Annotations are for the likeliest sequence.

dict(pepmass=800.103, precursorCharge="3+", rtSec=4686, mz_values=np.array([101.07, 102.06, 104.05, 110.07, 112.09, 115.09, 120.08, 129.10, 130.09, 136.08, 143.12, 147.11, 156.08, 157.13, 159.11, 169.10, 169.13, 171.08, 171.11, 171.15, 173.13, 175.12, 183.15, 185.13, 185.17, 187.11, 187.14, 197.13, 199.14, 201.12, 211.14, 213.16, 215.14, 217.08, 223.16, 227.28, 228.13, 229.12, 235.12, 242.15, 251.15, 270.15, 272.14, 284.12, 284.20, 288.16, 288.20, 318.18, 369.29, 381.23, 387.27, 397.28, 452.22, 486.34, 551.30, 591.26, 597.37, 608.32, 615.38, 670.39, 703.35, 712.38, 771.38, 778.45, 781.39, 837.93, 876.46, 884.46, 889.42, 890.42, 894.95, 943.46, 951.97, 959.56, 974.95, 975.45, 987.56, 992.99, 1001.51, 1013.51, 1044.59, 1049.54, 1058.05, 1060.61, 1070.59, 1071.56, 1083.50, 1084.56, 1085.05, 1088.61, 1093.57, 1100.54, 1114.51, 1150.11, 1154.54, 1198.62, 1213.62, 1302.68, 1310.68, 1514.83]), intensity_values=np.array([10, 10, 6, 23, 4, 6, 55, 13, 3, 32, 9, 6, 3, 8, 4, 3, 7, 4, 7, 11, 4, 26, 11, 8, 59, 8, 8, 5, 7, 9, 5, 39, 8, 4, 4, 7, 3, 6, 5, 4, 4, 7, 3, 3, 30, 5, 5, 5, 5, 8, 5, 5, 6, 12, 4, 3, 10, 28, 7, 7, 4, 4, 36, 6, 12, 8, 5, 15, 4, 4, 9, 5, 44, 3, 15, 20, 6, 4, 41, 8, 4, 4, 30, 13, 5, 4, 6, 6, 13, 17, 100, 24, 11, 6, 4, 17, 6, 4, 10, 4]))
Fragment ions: none
Candidates, best first: unknown
Precursor neutral mass: 2397.287 Da

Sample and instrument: Digestion: trypsin. Fragmented by HCD.